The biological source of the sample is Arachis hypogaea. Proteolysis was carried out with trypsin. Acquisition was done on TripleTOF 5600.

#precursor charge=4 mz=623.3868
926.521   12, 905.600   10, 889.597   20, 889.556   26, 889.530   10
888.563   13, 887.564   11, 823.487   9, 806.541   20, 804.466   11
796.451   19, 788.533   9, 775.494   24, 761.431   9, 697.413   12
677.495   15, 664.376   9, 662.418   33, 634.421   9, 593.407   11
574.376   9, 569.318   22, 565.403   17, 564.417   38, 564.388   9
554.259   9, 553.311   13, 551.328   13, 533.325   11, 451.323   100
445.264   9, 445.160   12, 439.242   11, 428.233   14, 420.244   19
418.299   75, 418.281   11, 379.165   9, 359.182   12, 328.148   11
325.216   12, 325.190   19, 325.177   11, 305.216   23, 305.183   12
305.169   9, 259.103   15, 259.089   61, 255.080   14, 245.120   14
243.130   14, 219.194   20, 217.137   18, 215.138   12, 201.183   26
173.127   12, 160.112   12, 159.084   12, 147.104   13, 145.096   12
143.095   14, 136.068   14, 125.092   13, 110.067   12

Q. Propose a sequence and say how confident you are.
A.
1. [iTRAQ8plex]-LPFLNPLNMLQVEILK[iTRAQ8plex] | 99%

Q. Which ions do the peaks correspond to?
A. whole tag (305.216), int. LNP (325.190), b1+ (418.299), y1+ (451.323), y2+ (564.417), int. PLNML (569.318), a3+ (634.421), b3+ (662.418), y3+ (677.495), b4+ (775.494), y4-H2O+ (788.533), y4+ (806.541), y5-NH3+ (888.563), b5+ (889.556), y5+ (905.600)

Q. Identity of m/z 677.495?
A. You are looking at y3+ at m/z 677.495, which corresponds to the last 3 residues (ILK), charge 1+.

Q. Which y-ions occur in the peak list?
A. y1, y2, y3, y4 and y5.

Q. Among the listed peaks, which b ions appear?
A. b1, b3, b4 and b5.